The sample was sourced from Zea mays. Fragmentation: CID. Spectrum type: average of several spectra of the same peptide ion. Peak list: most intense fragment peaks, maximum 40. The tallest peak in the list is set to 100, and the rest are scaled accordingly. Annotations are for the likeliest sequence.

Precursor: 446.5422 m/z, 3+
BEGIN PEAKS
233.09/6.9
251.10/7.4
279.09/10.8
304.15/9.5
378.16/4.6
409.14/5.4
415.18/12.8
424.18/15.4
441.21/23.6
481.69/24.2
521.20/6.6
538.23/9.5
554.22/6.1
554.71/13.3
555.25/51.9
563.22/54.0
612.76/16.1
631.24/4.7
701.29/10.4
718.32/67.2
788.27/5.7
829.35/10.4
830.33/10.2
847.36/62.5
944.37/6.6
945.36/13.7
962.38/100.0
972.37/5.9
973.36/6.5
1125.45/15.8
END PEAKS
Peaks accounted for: 304.15 y2 +ER, 441.21 y3 +H, 555.25 y4 +N, 718.32 y5 +Y, 847.36 y6 +E, 424.18 y6++, 962.38 y7 +D, 481.69 y7++, 1125.45 y8 +Y, 563.22 y8++, 612.76 y9++ +V, 538.23 y4-NH3, 701.29 y5-NH3, 829.35 y6-H2O, 830.33 y6-NH3, 415.18 y6-H2O++, 944.37 y7-H2O, 945.36 y7-NH3, 554.22 y8-H2O++, 554.71 y8-NH3++, 251.10 int(YD-CO), 279.09 int(YD), 378.16 int(VYD)
Candidate: IVYDEYNHER - 99%
Explained intensity: 93%; Backbone bonds with an ion: 8 of 9; Order taken from the database: E9-R10